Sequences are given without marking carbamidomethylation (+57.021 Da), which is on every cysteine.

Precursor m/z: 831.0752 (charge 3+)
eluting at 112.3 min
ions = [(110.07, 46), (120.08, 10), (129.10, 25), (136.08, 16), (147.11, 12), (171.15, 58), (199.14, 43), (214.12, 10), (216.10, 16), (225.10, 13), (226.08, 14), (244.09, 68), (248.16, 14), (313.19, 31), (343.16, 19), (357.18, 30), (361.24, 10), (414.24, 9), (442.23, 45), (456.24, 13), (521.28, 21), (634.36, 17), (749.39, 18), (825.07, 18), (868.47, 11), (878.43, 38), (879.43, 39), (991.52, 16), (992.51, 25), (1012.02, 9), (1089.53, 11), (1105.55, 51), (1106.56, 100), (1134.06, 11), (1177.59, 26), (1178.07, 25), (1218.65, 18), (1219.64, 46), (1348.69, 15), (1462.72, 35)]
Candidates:
1. HSEDTADRPPLHFNDLLGFGPR, probability 60%
Precursor neutral mass: 2490.204 Da
Labelled peaks: 110.07 is immonium H; 120.08 is immonium F; 225.10 is b2; 226.08 is b4-H2O^2; 825.07 is precursor-H2O^3; 868.47 is y15^2; 1012.02 is y18^2; 1134.06 is y20^2; 1177.59 is y21^2

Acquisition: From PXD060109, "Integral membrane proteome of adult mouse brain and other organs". Derived from Mus musculus. Recorded for this sample: genotype: wild type; material: intestine; extract: integral membrane fraction (carbonate-extracted); time: adult. The enzyme used for digestion was trypsin.